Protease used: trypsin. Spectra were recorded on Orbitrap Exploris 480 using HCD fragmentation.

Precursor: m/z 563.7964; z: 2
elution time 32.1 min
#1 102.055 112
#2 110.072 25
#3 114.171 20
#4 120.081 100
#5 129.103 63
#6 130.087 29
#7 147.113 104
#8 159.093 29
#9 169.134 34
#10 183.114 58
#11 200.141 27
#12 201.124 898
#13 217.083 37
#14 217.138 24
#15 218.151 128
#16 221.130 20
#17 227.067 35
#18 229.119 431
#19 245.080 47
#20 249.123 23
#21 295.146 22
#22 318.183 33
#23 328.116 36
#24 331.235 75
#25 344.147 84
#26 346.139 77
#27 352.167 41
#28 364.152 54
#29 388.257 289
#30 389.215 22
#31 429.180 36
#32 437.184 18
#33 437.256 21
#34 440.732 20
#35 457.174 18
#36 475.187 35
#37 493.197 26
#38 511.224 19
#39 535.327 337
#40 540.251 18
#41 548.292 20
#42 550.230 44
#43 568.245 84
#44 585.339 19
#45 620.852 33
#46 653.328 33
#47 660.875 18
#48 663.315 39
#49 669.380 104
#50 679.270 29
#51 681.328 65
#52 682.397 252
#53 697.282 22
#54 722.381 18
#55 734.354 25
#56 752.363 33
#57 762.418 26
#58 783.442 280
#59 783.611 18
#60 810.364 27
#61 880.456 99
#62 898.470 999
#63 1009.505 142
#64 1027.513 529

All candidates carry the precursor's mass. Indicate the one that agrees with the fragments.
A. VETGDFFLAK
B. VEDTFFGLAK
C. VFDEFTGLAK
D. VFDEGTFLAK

B

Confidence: 0.99
Assignments: {"102.055": "imm. E", "120.081": "imm. F", "129.103": "y1-H2O", "130.087": "y1-NH3", "147.113": "y1", "200.141": "y2-H2O", "201.124": "a2", "217.083": "internal-DT", "218.151": "y2", "221.130": "internal-TF-CO", "227.067": "internal-ED-H2O", "229.119": "b2", "245.080": "internal-ED", "249.123": "internal-TF", "295.146": "internal-FF", "318.183": "internal-FGL", "331.235": "y3", "344.147": "b3", "346.139": "internal-DTF-H2O", "352.167": "internal-FFG", "364.152": "internal-DTF", "388.257": "y4", "440.732": "y8-H2O(2+)", "493.197": "internal-EDTF", "511.224": "internal-DTFF", "535.327": "y5", "682.397": "y6", "783.442": "y7", "880.456": "y8-H2O", "898.470": "y8", "1009.505": "y9-H2O", "1027.513": "y9"}